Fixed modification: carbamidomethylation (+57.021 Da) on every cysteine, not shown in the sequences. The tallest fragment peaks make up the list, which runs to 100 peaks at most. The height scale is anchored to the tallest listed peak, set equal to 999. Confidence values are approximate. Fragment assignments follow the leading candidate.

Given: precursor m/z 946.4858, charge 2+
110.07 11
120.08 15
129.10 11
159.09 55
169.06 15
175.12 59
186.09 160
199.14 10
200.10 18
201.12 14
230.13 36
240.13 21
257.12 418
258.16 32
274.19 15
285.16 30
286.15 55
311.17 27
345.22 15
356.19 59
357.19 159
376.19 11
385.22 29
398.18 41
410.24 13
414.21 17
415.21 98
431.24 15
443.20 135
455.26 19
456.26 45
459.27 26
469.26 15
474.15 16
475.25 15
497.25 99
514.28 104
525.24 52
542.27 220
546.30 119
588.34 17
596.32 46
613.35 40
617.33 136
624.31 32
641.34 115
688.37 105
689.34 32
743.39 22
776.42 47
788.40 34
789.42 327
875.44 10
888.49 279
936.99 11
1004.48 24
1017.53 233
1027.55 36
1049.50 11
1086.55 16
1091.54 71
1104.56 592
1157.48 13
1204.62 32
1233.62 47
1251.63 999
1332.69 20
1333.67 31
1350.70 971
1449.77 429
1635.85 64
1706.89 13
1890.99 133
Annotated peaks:
175.12: y1 +R
274.19: y2 +V
345.22: y3 +A
459.27: y4 +N
546.30: y5 +S
617.33: y6 +A
688.37: y7 +A
789.42: y8 +T
888.49: y9 +V
1017.53: y10 +E
1104.56: y11 +S
1251.63: y12 +F
1350.70: y13 +V
1449.77: y14 +V
1635.85: y15 +W
1706.89: y16 +A
186.09: b2 +GQ
257.12: b3 +A
443.20: b4 +W
542.27: b5 +V
641.34: b6 +V
788.40: b7 +F
875.44: b8 +S
1004.48: b9 +E
1086.55: y11-H2O
1233.62: y12-H2O
1332.69: y13-H2O
1333.67: y13-NH3
169.06: b2-NH3
525.24: b5-NH3
624.31: b6-NH3
415.21: a4
514.28: a5
613.35: a6
199.14: internal VV
200.10: internal QA
201.12: internal VT
258.16: internal WV-CO
285.16: internal NAV
286.15: internal WV
357.19: internal AWV
385.22: internal WVV
456.26: internal AWVV
120.08: imm F
159.09: imm W
Possible sequences:
- GQAWVVFSEVTAASNAVR, 0.99
Modifications: none
Precursor mass error: -0.9 ppm
Intensity explained: 88%
Cleavages seen: 16 of 17
Measured neutral mass: 1890.957 Da
Residues whose order the peaks leave open: G1-Q2

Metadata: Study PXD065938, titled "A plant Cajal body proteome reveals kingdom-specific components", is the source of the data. The biological material was derived from Nicotiana benthamiana. The proteins were cleaved with trypsin. Charge deconvolution was applied to those fragments whose charge was readable.